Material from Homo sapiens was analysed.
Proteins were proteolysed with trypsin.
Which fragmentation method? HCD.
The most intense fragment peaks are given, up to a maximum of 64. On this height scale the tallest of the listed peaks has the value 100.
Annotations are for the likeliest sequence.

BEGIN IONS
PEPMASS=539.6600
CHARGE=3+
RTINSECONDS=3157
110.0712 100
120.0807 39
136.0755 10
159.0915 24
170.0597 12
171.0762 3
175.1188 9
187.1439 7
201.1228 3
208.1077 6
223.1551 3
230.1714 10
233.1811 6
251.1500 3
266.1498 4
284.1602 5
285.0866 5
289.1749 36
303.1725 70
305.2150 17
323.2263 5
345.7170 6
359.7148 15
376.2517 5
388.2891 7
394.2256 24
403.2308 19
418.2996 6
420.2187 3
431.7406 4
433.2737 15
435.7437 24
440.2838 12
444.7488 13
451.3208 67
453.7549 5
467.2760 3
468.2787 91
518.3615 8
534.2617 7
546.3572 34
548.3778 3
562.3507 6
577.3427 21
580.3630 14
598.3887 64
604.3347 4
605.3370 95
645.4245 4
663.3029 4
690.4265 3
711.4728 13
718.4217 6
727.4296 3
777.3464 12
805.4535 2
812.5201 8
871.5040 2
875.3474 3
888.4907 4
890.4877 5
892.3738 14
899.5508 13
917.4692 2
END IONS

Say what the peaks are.
| m/z | ion |
|---|---|
| 451.3208 | y1 |
| 598.3887 | y2 |
| 711.4728 | y3 |
| 812.5201 | y4 |
| 899.5508 | y5 |
| 468.2787 | b1 |
| 605.3370 | b2 |
| 303.1725 | b2^2+ |
| 718.4217 | b3 |
| 359.7148 | b3^2+ |
| 805.4535 | b4 |
| 403.2308 | b4^2+ |
| 453.7549 | b5^2+ |
| 394.2256 | b4-H2O^2+ |
| 888.4907 | b5-H2O |
| 444.7488 | b5-H2O^2+ |
| 440.2838 | a1 |
| 577.3427 | a2 |
| 690.4265 | a3 |
| 201.1228 | int(IS) |
| 223.1551 | int(HI-CO) |
| 251.1500 | int(HI) |
| 110.0712 | immonium H |
| 120.0807 | immonium F |
| 136.0755 | immonium Y |
| 305.2150 | intact tag |

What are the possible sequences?
(+304.21)-YHISTIFK(+304.21)
Confidence in the match: 99%